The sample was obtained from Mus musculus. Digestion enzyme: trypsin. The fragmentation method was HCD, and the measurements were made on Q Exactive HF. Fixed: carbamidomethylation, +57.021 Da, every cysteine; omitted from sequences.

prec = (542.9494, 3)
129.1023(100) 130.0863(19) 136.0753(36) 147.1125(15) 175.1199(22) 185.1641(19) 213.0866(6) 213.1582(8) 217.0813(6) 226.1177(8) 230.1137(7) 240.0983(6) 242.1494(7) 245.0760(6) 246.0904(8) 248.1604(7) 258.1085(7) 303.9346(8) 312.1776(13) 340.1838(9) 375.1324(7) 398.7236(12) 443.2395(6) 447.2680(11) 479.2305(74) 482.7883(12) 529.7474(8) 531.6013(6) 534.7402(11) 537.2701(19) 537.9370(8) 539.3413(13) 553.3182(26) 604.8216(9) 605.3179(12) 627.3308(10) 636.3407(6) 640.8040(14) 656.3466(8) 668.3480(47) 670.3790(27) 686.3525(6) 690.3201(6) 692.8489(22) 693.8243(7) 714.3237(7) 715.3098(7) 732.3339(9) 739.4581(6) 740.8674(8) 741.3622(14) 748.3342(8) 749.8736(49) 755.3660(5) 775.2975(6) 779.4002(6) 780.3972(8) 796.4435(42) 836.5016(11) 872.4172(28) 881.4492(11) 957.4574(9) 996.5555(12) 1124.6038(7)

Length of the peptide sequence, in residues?
It has 13 residues.

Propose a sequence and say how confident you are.
KNMEQTVKDLQHR
Confidence: secure
Lower-ranked matches: nothing close

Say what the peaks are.
175.12 y1, 226.12 b2-NH3, 312.18 y2, 375.13 internal-NME, 398.72 y6 2+, 537.27 p-NH3 3+, 553.32 y4, 627.33 y10 2+, 668.35 y5, 692.85 y11 2+, 714.32 b6-H2O, 715.31 b6-NH3, 732.33 b6, 740.87 y12-H2O 2+, 741.36 y12-NH3 2+, 749.87 y12 2+, 796.44 y6, 996.56 y8, 1124.60 y9

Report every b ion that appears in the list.
b6.